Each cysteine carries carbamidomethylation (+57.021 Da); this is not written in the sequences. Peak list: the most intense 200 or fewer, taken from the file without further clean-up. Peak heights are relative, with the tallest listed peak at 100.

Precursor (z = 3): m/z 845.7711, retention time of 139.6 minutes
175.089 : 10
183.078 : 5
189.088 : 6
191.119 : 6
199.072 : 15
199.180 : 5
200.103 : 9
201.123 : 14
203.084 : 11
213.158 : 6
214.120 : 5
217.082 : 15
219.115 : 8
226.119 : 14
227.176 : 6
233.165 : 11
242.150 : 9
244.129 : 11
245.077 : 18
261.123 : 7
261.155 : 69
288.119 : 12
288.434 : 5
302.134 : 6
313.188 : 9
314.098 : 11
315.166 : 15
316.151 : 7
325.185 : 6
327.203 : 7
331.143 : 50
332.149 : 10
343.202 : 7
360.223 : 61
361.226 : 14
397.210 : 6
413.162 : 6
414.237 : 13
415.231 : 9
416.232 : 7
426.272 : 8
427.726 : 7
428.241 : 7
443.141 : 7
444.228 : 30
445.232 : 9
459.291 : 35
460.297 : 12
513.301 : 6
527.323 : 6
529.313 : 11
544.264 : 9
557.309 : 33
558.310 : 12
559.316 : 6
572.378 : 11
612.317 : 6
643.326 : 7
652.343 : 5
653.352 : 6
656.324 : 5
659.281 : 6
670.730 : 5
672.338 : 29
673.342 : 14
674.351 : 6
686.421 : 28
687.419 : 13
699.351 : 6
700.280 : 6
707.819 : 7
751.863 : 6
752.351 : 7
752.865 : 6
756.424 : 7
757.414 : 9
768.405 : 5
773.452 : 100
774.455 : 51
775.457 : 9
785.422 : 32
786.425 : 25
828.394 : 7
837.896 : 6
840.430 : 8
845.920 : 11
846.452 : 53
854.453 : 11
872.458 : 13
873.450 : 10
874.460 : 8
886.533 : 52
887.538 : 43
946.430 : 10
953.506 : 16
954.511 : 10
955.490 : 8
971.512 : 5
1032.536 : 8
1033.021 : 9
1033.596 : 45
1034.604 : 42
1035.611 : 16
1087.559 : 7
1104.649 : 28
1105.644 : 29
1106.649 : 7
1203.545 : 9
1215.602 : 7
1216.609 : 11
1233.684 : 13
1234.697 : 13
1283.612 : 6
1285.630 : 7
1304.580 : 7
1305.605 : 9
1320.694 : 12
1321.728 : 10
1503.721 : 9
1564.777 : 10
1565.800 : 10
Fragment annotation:
175.089  a2
189.088  internal-ES-CO
191.119  internal-AF-CO
199.072  internal-ES-H2O
199.180  internal-LL-CO
200.103  internal-AQ
201.123  internal-LS
203.084  b2
213.158  internal-LV
214.120  internal-VN
217.082  internal-ES
219.115  internal-AF
227.176  internal-LL
242.150  internal-QL
244.129  y2-NH3
245.077  internal-DE
261.155  y2
288.119  internal-SEA
302.134  internal-SVD
313.188  internal-AQL
315.166  internal-LSN
316.151  internal-DLS
327.203  internal-NLV
331.143  b3
332.149  b3 iso1
343.202  y3-NH3
360.223  y3
361.226  y3 iso1
414.237  internal-SNLV
416.232  a4
426.272  internal-AQLL
444.228  b4
445.232  b4 iso1
459.291  y4
460.297  y4 iso1
529.313  a5
557.309  b5
558.310  b5 iso1
559.316  b5 iso2
572.378  y5
652.343  y12-NH3 2+
672.338  b6
673.342  b6 iso1
674.351  b6 iso2
686.421  y6
687.419  y6 iso1
756.424  y7-NH3
768.405  b7-NH3
773.452  y7
774.455  y7 iso1
775.457  y7 iso2
785.422  b7
786.425  b7 iso1
854.453  b8-H2O
872.458  b8
886.533  y8
887.538  y8 iso1
953.506  b9-H2O
954.511  b9-H2O iso1
971.512  b9
1033.596  y9
1034.604  y9 iso1
1035.611  y9 iso2
1104.649  y10
1105.644  y10 iso1
1106.649  y10 iso2
1215.602  b11
1233.684  y11
1234.697  y11 iso1
1320.694  y12
1564.777  y14
Peptide matches:
#1 MAQLLDLSVDESEAFLSNLVVNK, 99%
PTMs: none; Monoisotopic mass: 2534.2938 Da; Mass error: -0.9 ppm; Share of listed intensity explained: 75%; From protein: 26S proteasome non-ATPase regulatory subunit 12 (Psmd12, G3HCS4); Location: 378-400; Precursor neutral mass: 2534.291 Da; Order not shown by the fragments: M1-A2, D10-E11, N22-K23

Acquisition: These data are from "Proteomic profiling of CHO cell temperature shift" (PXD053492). Sample origin: Cricetulus griseus. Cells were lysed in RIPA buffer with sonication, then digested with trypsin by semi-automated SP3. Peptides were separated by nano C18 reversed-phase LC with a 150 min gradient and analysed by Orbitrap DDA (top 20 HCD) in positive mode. The sample: strain: CHO-K1 (monoclonal antibody producing); material: cells; medium: SFM-II; treatment: 37 °C (no shift). Digestion enzyme: trypsin. MS/MS on Orbitrap Eclipse, fragmentation by HCD.